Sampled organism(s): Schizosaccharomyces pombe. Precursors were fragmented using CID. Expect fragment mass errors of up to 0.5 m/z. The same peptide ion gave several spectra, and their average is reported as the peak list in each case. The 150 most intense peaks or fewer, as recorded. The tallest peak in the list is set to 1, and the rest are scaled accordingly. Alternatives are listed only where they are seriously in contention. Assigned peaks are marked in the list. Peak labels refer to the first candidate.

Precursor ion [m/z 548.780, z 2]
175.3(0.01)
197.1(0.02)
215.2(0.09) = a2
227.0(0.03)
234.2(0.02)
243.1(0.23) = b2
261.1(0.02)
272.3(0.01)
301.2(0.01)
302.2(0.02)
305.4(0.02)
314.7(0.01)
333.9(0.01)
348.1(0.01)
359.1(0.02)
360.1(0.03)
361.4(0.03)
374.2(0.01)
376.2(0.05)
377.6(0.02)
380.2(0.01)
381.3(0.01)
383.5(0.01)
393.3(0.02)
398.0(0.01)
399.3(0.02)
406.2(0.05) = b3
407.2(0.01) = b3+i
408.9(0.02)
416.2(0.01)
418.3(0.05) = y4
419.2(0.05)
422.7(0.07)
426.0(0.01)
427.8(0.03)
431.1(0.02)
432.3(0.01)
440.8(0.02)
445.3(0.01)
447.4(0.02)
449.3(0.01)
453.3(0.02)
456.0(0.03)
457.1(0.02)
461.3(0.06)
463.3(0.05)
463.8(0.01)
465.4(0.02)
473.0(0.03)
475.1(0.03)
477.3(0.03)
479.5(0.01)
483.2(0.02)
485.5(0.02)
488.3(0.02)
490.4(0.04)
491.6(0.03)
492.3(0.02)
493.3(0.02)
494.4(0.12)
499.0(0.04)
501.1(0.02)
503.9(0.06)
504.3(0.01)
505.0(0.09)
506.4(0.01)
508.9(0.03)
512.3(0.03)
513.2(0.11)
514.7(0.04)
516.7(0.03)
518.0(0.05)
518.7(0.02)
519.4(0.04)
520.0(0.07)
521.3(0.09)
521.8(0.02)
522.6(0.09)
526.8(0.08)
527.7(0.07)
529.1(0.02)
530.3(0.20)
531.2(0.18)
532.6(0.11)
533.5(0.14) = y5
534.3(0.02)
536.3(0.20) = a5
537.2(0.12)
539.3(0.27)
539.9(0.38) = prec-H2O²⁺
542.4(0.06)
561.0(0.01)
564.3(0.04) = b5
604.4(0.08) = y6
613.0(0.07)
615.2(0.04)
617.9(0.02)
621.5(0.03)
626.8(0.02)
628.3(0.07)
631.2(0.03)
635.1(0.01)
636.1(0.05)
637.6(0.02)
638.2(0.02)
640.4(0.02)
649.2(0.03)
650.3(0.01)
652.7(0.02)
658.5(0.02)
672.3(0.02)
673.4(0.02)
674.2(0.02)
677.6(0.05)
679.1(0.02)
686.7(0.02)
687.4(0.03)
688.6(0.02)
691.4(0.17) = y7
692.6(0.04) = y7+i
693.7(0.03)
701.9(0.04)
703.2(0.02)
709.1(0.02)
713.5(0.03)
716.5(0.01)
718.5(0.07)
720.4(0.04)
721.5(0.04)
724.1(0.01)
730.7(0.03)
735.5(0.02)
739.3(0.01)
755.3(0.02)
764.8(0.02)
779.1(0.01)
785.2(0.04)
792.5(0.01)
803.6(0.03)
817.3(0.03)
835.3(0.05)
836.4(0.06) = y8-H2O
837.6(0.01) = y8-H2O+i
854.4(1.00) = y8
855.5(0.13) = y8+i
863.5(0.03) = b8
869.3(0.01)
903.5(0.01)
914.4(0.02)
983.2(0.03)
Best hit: LEYSADLASK (0.99)
Mods: none | Molecular formula: C48H77N11O18 | Explained intensity: 37% | Protein: Pre-mRNA-processing protein prp40 (prp40, O14176) | Location: 643-652 | Protein's organism: Schizosaccharomyces pombe